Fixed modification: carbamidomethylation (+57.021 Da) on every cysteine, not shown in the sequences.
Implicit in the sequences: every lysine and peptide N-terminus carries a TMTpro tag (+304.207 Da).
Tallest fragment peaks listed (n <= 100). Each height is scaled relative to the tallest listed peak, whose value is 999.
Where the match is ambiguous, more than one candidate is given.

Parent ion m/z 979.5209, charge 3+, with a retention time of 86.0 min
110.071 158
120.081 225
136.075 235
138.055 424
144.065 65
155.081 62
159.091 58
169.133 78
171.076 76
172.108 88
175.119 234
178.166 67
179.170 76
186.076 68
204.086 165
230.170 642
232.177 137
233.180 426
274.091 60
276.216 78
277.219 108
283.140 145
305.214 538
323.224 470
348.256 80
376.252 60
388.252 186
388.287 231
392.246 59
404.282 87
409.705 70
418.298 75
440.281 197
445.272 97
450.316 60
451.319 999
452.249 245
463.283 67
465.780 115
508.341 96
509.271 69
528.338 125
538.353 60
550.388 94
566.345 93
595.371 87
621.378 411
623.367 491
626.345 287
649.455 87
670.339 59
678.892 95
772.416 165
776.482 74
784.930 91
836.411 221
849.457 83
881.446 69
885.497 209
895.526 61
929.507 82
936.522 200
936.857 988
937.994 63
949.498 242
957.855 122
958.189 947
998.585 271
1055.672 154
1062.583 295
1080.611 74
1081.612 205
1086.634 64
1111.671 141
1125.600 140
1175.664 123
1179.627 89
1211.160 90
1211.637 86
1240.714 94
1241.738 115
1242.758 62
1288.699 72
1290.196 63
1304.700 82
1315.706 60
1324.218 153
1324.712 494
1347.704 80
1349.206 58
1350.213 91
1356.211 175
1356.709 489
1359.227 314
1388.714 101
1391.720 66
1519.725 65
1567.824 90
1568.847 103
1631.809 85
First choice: M(+15.99)GPTELLIEM(+15.99)EDWKGDK (confidence 99%)
Mods: oxidation on M1 and oxidation on M10 | Monoisotopic mass: 2935.5493 Da | Intensity explained: 38% | From protein: Fibrinogen beta chain (FGB, P02675) | Measured neutral mass: 2935.541 Da
Identified fragments: y1 at 451.319, y2 at 566.345, y3 at 623.367, y4 at 1055.672, y4++ at 528.338, y5 at 1241.738, y5++ at 621.378, y6++ at 678.892, y9++ at 881.446, y10++ at 937.994, b1 at 452.249, b2 at 509.271, b5 at 836.411, b6 at 949.498, b7 at 1062.583, b8 at 1175.664, b9 at 1304.700, y8-CH4SO at 1568.847, y9-CH4SO++ at 849.457, b2-CH4SO at 445.272, b5-CH4SO at 772.416, b6-CH4SO at 885.497, b7-CH4SO at 998.585, b8-CH4SO at 1111.671, b9-CH4SO at 1240.714, b12-CH4SO at 1631.809, prec-CH4SO+++ at 958.189, imm. W at 159.091, intact tag at 305.214

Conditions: Source species: Homo sapiens. Digestion was done with trypsin. The mass spectrometer used was Orbitrap Exploris 480, with HCD as the fragmentation method.